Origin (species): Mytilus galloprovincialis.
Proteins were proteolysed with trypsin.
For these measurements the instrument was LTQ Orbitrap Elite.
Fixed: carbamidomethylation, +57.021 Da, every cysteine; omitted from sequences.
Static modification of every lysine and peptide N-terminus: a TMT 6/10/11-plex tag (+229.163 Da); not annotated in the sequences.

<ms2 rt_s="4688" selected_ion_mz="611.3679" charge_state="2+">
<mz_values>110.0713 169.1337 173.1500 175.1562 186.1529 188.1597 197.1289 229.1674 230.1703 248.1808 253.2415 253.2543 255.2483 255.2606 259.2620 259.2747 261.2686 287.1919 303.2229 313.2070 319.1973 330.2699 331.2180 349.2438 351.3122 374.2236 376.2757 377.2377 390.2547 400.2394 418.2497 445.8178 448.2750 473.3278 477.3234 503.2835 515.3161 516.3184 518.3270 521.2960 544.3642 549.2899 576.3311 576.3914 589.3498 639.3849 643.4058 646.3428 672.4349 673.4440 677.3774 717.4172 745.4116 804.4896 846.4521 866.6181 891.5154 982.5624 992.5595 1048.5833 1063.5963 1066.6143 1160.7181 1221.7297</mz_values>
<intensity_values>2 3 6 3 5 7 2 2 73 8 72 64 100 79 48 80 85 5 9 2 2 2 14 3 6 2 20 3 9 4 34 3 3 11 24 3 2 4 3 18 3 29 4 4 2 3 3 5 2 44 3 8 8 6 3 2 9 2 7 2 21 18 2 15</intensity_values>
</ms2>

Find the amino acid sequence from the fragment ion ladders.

The precursor sits at m/z 611.3679 with charge 2+, so the neutral mass is 1220.721 Da.

y series (read from the C-terminus; start 19.018, water plus a proton):
y1 376.2757: +357.2579 = K(+229.16)
y2 477.3234: +101.0477 = T
y3 576.3914: +99.0680 = V
y4 673.4440: +97.0526 = P
y5 804.4896: +131.0456 = M
y6 891.5154: +87.0258 = S
Going from the last y ion to the whole peptide (MH+): 330.21 = T with the terminal +229.16

b ions in order from the N-terminus, measured from a proton (1.007):
b1 331.2180: +330.2107 = T with the terminal +229.16
b2 418.2497: +87.0317 = S
b3 549.2899: +131.0402 = M
b4 646.3428: +97.0529 = P
b5 745.4116: +99.0688 = V
b6 846.4521: +101.0405 = T
Final b -> MH+ less water: 357.27 = K(+229.16)

The spectrum is assigned to TSMPVTK, calculated mass 1220.720 Da.

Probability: 99%
Matched peaks: 230.17 = whole tag, 303.22 = a1, 331.22 = b1, 376.28 = y1, 390.25 = a2, 400.24 = b2-H2O, 418.25 = b2, 477.32 = y2, 521.30 = a3, 549.29 = b3, 576.39 = y3, 646.34 = b4, 673.44 = y4, 717.42 = a5, 745.41 = b5, 804.49 = y5, 846.45 = b6, 891.52 = y6, 1221.73 = prec